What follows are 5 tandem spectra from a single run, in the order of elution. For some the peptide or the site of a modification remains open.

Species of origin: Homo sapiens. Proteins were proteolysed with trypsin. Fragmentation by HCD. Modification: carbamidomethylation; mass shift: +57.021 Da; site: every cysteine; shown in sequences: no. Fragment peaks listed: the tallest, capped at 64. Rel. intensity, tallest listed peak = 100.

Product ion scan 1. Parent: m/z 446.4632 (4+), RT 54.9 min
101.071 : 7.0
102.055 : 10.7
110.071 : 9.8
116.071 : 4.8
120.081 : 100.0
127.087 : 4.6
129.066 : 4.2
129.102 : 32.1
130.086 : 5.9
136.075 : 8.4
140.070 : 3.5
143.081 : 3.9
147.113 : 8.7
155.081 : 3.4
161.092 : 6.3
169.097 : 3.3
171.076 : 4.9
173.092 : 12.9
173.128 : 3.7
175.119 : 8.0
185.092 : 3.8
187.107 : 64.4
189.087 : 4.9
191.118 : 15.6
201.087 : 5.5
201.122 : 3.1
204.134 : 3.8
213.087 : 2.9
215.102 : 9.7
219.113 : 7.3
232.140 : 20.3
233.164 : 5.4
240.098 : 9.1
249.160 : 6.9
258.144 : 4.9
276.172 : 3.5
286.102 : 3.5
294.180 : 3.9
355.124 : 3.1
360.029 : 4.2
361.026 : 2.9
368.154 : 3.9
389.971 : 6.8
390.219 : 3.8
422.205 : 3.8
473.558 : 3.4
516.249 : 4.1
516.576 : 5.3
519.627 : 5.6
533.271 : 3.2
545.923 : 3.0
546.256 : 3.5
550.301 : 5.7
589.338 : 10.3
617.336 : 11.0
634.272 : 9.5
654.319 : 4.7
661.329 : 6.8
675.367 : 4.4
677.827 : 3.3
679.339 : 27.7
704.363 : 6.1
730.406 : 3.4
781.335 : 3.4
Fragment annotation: 147.113: y1; 204.134: y2; 422.205: y4; 550.301: y5; 654.319: y12(2+); 545.923: y15(3+); 219.113: b2; 129.102: y1-18; 130.086: y1-17; 187.107: y2-17; 533.271: y5-17; 191.118: a2; 101.071: Q immonium; 102.055: E immonium; 120.081: F immonium; 546.256: y15(3+)+i
Best hit: FAEQDAKEEANKAM[+15.9949]GK
Assignment confidence: probable

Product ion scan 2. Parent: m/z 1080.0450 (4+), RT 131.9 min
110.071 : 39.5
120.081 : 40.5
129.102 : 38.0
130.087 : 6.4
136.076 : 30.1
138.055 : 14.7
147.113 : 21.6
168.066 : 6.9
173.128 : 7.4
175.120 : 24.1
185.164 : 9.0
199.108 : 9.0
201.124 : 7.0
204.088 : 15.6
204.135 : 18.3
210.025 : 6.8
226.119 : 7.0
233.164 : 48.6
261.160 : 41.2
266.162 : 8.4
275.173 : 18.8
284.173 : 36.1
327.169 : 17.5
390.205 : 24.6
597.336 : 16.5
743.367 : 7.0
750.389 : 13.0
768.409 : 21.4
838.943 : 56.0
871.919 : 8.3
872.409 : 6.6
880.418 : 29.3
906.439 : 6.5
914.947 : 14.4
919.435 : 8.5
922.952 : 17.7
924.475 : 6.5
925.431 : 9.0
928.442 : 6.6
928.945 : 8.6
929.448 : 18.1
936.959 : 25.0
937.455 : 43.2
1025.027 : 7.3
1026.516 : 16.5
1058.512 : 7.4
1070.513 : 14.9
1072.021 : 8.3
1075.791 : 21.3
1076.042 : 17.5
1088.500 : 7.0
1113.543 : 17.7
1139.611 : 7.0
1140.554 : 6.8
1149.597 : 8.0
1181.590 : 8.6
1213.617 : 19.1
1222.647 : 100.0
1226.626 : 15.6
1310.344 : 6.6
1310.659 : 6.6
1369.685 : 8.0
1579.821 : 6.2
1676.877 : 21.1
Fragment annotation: 147.113: y1; 284.173: y2; 597.336: y5; 1369.685: y13; 1579.821: y15; 1676.877: y16; 838.943: y16(2+); 1222.647: y23(2+); 261.160: b2; 390.205: b3; 925.431: b7; 1140.554: b9; 880.418: b14(2+); 936.959: b15(2+); 129.102: y1-18; 130.087: y1-17; 266.162: y2-18; 1213.617: y23-18(2+); 928.442: b15-17(2+); 233.164: a2; 173.128: int. TV-28; 199.108: int. PT; 201.124: int. TV; 110.071: H immonium; 120.081: F immonium; 136.076: Y immonium; 928.945: b15-17(2+)+i; 929.448: b15-17(2+)+2i; 937.455: b15(2+)+i
Best hit: LFEYKEDSKLDYNNIPTVVFSHPPIGTVGLTEDEAIHK at M+1
Assignment confidence: uncertain
Also possible: LFEYKEDSKLDYN[+0.9840]NIPTVVFSHPPIGTVGLTEDEAIHK, outside chance; LFEYKEDSKLDYNN[+0.9840]IPTVVFSHPPIGTVGLTEDEAIHK, outside chance

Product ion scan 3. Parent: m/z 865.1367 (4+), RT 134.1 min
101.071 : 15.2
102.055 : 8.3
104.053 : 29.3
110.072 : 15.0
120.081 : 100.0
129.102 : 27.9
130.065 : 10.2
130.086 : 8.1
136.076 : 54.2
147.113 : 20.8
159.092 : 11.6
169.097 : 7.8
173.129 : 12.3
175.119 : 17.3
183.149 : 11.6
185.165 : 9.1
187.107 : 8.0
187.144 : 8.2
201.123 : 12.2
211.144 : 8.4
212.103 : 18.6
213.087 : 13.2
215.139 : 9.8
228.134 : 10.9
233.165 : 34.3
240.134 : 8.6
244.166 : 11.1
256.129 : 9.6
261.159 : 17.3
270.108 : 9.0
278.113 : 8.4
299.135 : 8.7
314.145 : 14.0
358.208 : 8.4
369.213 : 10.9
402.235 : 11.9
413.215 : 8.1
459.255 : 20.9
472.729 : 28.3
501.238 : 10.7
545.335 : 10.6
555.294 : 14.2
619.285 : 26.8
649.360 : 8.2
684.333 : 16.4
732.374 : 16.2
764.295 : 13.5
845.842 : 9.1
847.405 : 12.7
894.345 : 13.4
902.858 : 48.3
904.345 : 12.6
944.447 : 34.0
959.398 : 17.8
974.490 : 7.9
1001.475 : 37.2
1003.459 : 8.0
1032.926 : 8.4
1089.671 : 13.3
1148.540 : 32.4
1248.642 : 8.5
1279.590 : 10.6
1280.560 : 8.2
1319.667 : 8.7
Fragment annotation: 147.113: y1; 402.235: y4; 459.255: y5; 619.285: y6; 732.374: y7; 847.405: y8; 944.447: y9; 472.729: y9(2+); 1001.475: y10; 501.238: y10(2+); 1148.540: y11; 1279.590: y12; 261.159: b2; 358.208: b3; 1032.926: b18(2+); 129.102: y1-18; 130.086: y1-17; 233.165: a2; 173.129: int. SL-28; 201.123: int. SL; 212.103: int. PN; 213.087: int. PD; 228.134: int. NI; 256.129: int. PGT; 270.108: int. GPD; 278.113: int. YN; 299.135: int. PNS; 101.071: Q immonium; 102.055: E immonium; 104.053: M immonium; 110.072: H immonium; 120.081: F immonium; 136.076: Y immonium
Best hit: LFPNSLDQTDMHGDSEYNIMFGPDICGPGTK at M+1
Assignment confidence: probable

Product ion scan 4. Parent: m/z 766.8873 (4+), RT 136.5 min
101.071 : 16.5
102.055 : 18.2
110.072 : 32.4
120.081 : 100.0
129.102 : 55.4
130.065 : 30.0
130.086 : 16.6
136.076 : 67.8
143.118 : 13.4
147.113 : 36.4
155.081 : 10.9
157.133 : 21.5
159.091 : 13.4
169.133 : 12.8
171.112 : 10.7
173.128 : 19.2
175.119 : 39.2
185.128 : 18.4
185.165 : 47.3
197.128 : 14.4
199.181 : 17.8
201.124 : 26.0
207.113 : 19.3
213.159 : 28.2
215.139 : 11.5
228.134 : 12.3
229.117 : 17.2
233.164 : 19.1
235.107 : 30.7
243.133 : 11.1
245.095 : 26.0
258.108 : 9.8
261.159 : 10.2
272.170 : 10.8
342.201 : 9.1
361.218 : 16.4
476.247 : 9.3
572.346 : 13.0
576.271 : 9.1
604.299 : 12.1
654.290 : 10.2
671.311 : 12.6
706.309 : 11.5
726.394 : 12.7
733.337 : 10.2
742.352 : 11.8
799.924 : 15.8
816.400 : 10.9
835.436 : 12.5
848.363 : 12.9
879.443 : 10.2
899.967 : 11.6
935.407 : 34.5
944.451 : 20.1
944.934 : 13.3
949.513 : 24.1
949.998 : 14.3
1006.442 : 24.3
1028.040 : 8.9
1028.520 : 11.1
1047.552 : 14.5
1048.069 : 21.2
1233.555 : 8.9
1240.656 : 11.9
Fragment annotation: 175.119: y1; 361.218: y3; 476.247: y4; 604.299: y5; 733.337: y6; 848.363: y7; 935.407: y8; 1006.442: y9; 1233.555: y11; 213.159: b2; 342.201: b3; 1240.656: b11; 185.165: a2; 101.071: Q immonium; 102.055: E immonium; 120.081: F immonium
Best hit: VLELDNVKSEIIPM[+15.9949]FSNLASDEQDSVR
Assignment confidence: probable

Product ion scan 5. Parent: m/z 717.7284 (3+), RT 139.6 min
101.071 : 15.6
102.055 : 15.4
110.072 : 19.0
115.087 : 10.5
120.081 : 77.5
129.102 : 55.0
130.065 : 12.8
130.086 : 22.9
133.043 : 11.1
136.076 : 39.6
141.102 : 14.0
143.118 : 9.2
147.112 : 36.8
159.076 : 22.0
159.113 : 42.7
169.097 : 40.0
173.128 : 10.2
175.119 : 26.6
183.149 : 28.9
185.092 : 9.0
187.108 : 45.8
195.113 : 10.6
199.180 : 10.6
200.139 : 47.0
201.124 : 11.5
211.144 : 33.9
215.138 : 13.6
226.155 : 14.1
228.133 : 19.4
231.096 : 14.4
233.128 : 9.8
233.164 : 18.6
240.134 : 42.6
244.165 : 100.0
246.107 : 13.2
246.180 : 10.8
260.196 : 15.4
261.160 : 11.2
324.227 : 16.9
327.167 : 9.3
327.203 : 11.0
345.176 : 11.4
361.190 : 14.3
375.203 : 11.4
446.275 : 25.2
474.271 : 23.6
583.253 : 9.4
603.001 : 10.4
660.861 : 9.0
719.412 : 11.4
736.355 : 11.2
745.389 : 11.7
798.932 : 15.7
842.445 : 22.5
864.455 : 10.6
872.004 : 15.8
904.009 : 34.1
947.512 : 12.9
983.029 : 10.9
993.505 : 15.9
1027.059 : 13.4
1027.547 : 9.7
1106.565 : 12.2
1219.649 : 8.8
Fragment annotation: 147.112: y1; 246.180: y2; 736.355: y6; 864.455: y7; 993.505: y8; 1106.565: y9; 1219.649: y10; 660.861: y11(2+); 798.932: y13(2+); 904.009: y15(2+); 947.512: y16(2+); 983.029: y17(2+); 187.108: b2; 345.176: b4; 129.102: y1-18; 130.086: y1-17; 872.004: y15-64(2+); 169.097: b2-18; 240.134: b3-18; 327.167: b4-18; 159.113: a2; 246.107: int. SAS; 324.227: int. PLL; 101.071: Q immonium; 102.055: E immonium; 136.076: Y immonium
Best hit: VSASPLLYTLIEKTM[+15.9949]QNVK
Assignment confidence: secure